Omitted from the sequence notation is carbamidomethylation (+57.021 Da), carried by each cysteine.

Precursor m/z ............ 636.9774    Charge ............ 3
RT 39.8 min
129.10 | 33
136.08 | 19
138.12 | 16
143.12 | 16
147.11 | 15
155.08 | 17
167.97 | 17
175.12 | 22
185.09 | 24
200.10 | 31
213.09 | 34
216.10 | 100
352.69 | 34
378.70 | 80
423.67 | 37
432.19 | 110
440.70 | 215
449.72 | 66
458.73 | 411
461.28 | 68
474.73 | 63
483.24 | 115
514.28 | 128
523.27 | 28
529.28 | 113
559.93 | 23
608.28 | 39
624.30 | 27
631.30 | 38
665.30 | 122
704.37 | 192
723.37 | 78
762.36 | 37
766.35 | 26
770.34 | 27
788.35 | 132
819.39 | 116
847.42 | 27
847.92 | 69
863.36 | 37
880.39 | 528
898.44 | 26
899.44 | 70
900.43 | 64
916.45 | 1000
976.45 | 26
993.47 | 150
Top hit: SQGLHENNIPDNETGRK [secure]
Precursor mass error: +0.9 ppm
Explained intensity: 72%
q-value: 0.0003
Measured neutral mass: 1907.910 Da
Marked peaks:
y1-H2O 129.10
y1 147.11
internal PD-CO 185.09
internal PD 213.09
b2 216.10
y6 2+ 352.69
b8-NH3 2+ 432.19
b8 2+ 440.70
y8-H2O 2+ 449.72
y8 2+ 458.73
y4 461.28
b5 523.27
precursor-NH3 3+ 631.30
y6 704.37
y13 2+ 762.36
b7 766.35
y7 819.39
y15 2+ 847.42
b8-NH3 863.36
b8 880.39
y8-H2O 898.44
y8 916.45
b9-NH3 976.45
b9 993.47

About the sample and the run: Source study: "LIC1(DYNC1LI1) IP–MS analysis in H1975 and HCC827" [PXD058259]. The sample under study is from Homo sapiens. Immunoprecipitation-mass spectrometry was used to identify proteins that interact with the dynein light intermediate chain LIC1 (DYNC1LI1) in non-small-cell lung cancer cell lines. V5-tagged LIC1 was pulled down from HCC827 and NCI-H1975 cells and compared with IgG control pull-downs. Sample conditions: strain: NCI-H1975; material: cell lysate immunoprecipitate; extract: anti-V5 immunoprecipitation, in-gel digest. The protein sample was treated with trypsin for digestion. The fragments were produced by HCD.